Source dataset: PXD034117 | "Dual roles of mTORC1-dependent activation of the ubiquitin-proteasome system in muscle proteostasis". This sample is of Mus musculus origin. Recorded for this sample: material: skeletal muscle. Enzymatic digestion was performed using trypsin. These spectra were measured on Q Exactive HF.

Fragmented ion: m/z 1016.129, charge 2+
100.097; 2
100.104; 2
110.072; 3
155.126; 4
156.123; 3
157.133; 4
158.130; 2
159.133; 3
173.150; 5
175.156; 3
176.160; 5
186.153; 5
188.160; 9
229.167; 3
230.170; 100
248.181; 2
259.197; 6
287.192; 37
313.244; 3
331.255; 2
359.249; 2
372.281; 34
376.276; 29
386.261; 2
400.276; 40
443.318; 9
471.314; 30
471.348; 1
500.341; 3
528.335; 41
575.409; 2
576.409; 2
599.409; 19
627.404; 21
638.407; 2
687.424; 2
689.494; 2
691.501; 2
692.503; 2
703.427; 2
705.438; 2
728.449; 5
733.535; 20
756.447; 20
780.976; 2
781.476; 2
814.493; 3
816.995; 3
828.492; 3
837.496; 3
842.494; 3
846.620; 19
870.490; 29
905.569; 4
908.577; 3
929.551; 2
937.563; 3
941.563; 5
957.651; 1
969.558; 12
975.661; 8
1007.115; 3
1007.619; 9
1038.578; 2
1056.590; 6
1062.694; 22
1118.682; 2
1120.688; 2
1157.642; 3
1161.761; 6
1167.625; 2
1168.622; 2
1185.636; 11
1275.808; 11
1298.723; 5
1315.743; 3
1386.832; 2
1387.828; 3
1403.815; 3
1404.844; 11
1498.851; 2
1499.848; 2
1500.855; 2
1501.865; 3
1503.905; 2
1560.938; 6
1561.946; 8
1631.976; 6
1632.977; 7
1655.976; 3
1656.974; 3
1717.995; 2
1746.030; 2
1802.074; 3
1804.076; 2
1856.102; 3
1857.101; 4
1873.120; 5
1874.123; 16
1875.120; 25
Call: [TMT6plex]-GLAGVENVSELK[TMT6plex]K[TMT6plex] - 0.99
Intensity explained: 78%; Backbone bonds with an ion: 12 of 12; From protein: Glycogen phosphorylase, muscle form (Pygm, Q9WUB3); Protein positions: 18-30; Organism: Mus musculus; Stretches of unproven order: none
Assignments: 230.170 -> tag ion; 259.197 -> a1; 287.192 -> b1; 359.249 -> y1-NH3; 372.281 -> a2; 376.276 -> y1; 400.276 -> b2; 443.318 -> a3; 471.314 -> b3; 471.348 -> internal LK[TMT6plex]; 500.341 -> a4; 528.335 -> b4; 599.409 -> a5; 627.404 -> b5; 638.407 -> y7++; 687.424 -> internal SELK[TMT6plex]; 728.449 -> a6; 733.535 -> y2; 756.447 -> b6; 780.976 -> y10++; 781.476 -> y10++ isotope; 828.492 -> b12++; 842.494 -> a7; 846.620 -> y3; 870.490 -> b7; 941.563 -> a8; 957.651 -> y4-H2O; 969.558 -> b8; 975.661 -> y4; 1007.115 -> precursor-H2O++; 1007.619 -> precursor-NH3++; 1038.578 -> b9-H2O; 1056.590 -> b9; 1062.694 -> y5; 1157.642 -> a10; 1161.761 -> y6; 1167.625 -> b10-H2O; 1168.622 -> b10-H2O isotope; 1185.636 -> b10; 1275.808 -> y7; 1298.723 -> b11; 1386.832 -> y8-H2O; 1387.828 -> y8-NH3; 1404.844 -> y8; 1503.905 -> y9; 1560.938 -> y10; 1561.946 -> y10 isotope; 1631.976 -> y11; 1632.977 -> y11 isotope; 1655.976 -> b12; 1656.974 -> b12 isotope